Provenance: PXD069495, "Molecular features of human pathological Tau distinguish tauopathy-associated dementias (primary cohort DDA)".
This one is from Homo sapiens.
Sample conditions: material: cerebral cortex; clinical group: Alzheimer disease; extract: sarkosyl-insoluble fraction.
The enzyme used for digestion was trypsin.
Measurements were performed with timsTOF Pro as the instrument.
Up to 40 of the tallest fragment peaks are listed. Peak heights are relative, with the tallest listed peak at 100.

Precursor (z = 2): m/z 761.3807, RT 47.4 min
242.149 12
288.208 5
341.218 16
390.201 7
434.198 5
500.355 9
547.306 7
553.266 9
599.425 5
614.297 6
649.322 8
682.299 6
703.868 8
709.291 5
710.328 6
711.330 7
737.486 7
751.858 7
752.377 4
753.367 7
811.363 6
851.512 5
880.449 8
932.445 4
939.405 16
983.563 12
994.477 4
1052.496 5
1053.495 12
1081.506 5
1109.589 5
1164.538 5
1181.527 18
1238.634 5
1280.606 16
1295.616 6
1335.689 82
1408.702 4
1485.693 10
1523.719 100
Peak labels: 390.201 -> y3, 553.266 -> y4, 682.299 -> y5, 939.405 -> y7, 1052.496 -> y8, 1181.527 -> y9, 1280.606 -> y10, 242.149 -> b2, 341.218 -> b3, 752.377 -> precursor-H2O^2
Putative IDs:
#1 LQVELEQEYQDK, probability 0.99
PTMs: none
Molecular formula: C66H104N16O25
Precursor error: +7.2 ppm
Cleavages seen: 7 of 11
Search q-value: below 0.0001
Protein's organism: Homo sapiens
Precursor neutral mass: 1520.747 Da